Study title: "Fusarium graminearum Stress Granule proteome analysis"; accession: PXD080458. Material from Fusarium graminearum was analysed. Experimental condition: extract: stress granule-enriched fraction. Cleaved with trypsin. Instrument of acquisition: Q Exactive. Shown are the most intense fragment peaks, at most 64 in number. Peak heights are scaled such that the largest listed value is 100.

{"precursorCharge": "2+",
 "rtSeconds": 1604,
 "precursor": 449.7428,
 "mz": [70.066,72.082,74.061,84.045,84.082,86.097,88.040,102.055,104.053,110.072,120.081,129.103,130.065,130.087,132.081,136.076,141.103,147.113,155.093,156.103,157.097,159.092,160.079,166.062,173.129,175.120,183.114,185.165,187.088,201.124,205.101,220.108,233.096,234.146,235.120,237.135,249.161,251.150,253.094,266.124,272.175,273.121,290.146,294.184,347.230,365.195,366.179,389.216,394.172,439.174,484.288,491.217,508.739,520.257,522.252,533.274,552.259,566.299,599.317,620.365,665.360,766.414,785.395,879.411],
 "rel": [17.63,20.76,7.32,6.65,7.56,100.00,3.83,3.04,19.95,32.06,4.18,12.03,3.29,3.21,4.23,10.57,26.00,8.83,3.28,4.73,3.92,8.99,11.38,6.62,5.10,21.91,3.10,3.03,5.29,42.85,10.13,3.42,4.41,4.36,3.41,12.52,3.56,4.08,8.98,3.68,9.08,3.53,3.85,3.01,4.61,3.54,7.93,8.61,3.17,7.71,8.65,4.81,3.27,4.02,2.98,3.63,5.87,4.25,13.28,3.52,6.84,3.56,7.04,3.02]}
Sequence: LWDHLSK [0.99]
Chemical formula: C42H63N11O11; Monoisotopic mass: 897.4709 Da; Precursor error: +0.2 ppm; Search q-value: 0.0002
Matched peaks: 84.082 is Imm-K-NH3 | 86.097 is Imm-L/I | 88.040 is Imm-D | 110.072 is Imm-H | 129.103 is y1-H2O | 130.087 is y1-NH3 | 147.113 is y1 | 159.092 is Imm-W | 234.146 is y2 | 272.175 is a2 | 347.230 is y3 | 366.179 is internal DHL | 439.174 is internal WDH | 484.288 is y4 | 552.259 is b4 | 599.317 is y5 | 785.395 is y6